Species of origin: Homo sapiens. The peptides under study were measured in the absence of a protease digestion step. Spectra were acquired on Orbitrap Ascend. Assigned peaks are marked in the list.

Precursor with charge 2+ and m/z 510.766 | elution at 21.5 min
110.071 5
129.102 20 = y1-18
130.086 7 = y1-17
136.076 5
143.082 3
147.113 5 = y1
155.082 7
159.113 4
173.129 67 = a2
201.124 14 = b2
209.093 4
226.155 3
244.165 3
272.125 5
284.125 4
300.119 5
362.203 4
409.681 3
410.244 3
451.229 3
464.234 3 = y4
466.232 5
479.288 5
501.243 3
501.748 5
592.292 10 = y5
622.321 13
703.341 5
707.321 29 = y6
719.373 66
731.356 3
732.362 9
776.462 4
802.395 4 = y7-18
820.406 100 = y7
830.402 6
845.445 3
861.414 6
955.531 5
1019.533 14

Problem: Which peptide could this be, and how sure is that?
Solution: TVIDQSETK, 99%

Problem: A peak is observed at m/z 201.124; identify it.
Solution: The annotation at m/z 201.124 is b2, which stands for the first 2 residues (TV), charge 1+.